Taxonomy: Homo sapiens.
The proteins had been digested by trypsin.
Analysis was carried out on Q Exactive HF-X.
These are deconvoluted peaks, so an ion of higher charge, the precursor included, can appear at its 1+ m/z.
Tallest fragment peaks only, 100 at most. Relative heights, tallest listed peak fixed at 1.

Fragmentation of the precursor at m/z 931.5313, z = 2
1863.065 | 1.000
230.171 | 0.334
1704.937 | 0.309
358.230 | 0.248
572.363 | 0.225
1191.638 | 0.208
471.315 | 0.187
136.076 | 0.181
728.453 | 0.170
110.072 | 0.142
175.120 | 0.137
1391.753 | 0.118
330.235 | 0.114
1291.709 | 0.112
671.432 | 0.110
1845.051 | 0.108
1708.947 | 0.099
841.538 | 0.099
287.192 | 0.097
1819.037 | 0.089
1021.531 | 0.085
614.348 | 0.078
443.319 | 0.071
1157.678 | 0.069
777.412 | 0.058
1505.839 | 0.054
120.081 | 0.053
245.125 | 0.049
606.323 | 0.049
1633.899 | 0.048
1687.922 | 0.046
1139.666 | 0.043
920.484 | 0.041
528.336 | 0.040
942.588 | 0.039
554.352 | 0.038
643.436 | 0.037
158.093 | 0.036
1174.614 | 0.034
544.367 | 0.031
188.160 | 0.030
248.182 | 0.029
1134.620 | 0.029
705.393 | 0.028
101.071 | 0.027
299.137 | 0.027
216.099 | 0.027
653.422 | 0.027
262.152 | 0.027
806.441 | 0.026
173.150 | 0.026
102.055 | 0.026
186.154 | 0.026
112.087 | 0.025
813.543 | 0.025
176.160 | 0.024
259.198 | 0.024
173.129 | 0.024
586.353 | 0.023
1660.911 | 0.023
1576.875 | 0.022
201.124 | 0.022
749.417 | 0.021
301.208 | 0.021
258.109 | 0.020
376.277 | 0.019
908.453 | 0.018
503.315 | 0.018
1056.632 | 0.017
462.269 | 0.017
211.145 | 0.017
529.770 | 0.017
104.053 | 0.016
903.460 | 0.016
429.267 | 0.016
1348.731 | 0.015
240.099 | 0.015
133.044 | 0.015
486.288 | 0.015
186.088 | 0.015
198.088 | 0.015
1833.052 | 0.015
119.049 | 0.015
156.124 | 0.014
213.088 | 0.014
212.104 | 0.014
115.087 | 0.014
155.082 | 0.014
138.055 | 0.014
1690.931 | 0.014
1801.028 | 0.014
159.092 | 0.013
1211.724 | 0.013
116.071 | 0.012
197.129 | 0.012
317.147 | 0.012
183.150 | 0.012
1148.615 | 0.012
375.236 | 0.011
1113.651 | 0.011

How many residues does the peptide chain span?
17 residues.

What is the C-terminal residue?
Arginine [R].

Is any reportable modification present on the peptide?
Affirmative: a TMT 6/10/11-plex tag on the N-terminus.

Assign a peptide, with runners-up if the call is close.
1) (+229.16)-GALTVGITNTVGSSISR	0.99

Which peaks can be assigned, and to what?
112.09 -> imm(R-NH3), 158.09 -> y1-NH3, 173.13 -> TV-CO internal, 175.12 -> y1, 198.09 -> TN-H2O internal, 201.12 -> TV internal, 216.10 -> TN internal, 230.17 -> cleaved tag, 245.13 -> y2-NH3, 259.20 -> a1, 262.15 -> y2, 287.19 -> b1, 299.14 -> TNT-H2O internal, 317.15 -> TNT internal, 330.24 -> a2, 358.23 -> b2, 375.24 -> y3, 443.32 -> a3, 462.27 -> y4, 471.32 -> b3, 544.37 -> a4, 554.35 -> b4-H2O, 572.36 -> b4, 606.32 -> y6, 643.44 -> a5, 653.42 -> b5-H2O, 671.43 -> b5, 705.39 -> y7, 728.45 -> b6, 806.44 -> y8, 813.54 -> a7, 841.54 -> b7, 903.46 -> y9-NH3, 920.48 -> y9, 942.59 -> b8, 1021.53 -> y10, 1056.63 -> b9, 1134.62 -> y11, 1139.67 -> b10-H2O, 1157.68 -> b10, 1174.61 -> y12-NH3, 1191.64 -> y12, 1391.75 -> y14

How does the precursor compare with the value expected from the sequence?
The calculated m/z is 931.5309, so the error is +0.5 ppm.

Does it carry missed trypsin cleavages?
The peptide contains none.

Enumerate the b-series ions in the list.
b1, b2, b3, b4, b5, b6, b7, b8, b9 and b10.

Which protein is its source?
Glutamine--fructose-6-phosphate aminotransferase [isomerizing] 1 (GFPT1, Q06210), residues 458 to 474.